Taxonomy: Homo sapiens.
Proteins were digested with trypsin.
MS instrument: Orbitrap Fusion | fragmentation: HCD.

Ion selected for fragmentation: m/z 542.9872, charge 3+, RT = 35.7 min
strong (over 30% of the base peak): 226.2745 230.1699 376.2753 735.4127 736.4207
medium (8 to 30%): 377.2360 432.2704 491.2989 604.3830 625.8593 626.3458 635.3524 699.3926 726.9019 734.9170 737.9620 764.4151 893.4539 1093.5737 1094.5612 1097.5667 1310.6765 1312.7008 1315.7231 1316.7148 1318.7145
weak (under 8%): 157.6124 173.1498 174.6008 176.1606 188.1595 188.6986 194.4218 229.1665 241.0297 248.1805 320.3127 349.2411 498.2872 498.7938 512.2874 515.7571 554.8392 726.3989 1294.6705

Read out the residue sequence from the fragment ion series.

Precursor neutral mass is 1625.940 Da (m/z 542.9872, charge state 3+).

Start at 19.018 (water plus a proton) and follow the y series from the C-terminus:
y1 376.2753: +357.2575 = K(+229.16)
y2 491.2989: +115.0236 = D
y3 604.3830: +113.0841 = L/I
y4 764.4151: +160.0321 = C(+57.02)
y5 893.4539: +129.0388 = E
From the end of the y ladder to the whole peptide (MH+): 733.49 = a mass that would fit F + K(+229.16), after taking off the terminal +229.16

Result: [gap 733.49]EC[+57.0215]LDK[+229.1629], incomplete where a mass is shown. Mass does not tell L from I, so L stands for either.

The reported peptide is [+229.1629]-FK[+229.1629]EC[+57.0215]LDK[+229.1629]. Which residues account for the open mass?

[+229.1629]-FK[+229.1629] accounts for the 733.49 gap (calc. 733.489).
Peptide mass: 1625.942 Da (calculated).

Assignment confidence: confident, 99%
Interpreted peaks: 376.2753: y(1), 491.2989: y(2), 604.3830: y(3), 764.4151: y(4), 893.4539: y(5), 625.8593: y(6)++, 377.2360: b(1), 432.2704: b(3)++, 512.2874: b(4)++, 626.3458: b(6)++, 349.2411: a(1), 230.1699: tag ion